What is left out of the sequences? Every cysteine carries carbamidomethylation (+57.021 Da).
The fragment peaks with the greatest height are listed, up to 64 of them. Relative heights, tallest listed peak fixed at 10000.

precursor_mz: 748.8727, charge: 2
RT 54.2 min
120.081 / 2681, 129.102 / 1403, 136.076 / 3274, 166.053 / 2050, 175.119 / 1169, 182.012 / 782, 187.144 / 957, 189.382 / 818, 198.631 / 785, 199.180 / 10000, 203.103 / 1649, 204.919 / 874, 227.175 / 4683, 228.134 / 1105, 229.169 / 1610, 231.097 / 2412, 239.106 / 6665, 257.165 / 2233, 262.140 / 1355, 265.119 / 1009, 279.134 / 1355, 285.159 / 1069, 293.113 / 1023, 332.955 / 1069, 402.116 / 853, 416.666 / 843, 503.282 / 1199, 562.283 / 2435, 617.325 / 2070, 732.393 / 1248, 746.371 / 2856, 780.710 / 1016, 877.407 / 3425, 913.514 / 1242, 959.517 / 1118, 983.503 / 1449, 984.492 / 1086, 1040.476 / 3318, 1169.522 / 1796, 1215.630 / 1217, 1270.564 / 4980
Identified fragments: 129.10 = y1-H2O, 136.08 = imm. Y, 199.18 = a2, 203.10 = int(TE-CO), 227.18 = b2, 231.10 = int(TE), 262.14 = y2, 265.12 = int(EY-CO), 293.11 = int(EY), 503.28 = y5, 617.33 = y6, 746.37 = y7, 877.41 = y8, 1040.48 = y9, 1169.52 = y10, 1270.56 = y11
Suggested sequence: IITEYMENGALDK
Estimated probability: 90%
Other possibilities: n/a
Modifications: none | Chemical formula: C65H105N15O23S | Error: +5.3 ppm | Share of listed intensity explained: 55% | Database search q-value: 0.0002 | Source protein: Ephrin type-A receptor 2 (EPHA2, P29317) | Location: 690-702 | Protein's organism: Homo sapiens | Peptide ends: one end was not made by the enzyme

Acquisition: The sample was taken from Homo sapiens. Experimental condition: strain: SMS-CTR; material: rhabdomyosarcoma cell line; genotype: HRAS Q61K mutant; extract: multiplexed kinase inhibitor bead enrichment. The enzyme used for digestion was trypsin. Fragmentation: HCD; instrument: Q Exactive HF.